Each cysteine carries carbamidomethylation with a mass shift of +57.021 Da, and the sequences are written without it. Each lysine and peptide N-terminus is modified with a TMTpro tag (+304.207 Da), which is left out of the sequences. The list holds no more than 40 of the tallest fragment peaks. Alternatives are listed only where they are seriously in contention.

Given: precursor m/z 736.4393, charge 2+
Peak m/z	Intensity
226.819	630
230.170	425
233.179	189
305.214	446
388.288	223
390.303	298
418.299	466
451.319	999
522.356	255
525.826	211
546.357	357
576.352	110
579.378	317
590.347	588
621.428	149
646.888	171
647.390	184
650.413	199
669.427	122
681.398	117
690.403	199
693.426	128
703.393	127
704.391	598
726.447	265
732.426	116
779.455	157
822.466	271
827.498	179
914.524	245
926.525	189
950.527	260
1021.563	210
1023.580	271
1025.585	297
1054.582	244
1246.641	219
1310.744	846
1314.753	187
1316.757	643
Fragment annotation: 451.319 y1 +K; 522.356 y2 +A; 650.413 y3 +Q; 779.455 y4 +E; 926.525 y5 +F; 1054.582 y6 +Q; 418.299 b1 +I; 546.357 b2 +Q; 693.426 b3 +F; 822.466 b4 +E; 950.527 b5 +Q; 1021.563 b6 +A; 390.303 a1; 305.214 intact tag
Match: IQFEQAK
Conf.: 0.99
Formula: C55[13C]14H112N12[15N]4O18; Precursor mass error: -3.5 ppm; Backbone bonds with an ion: 6 of 6; Measured neutral mass: 1470.864 Da; Stretches of unproven order: none

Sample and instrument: The digestion used trypsin. Acquired on Orbitrap Fusion Lumos.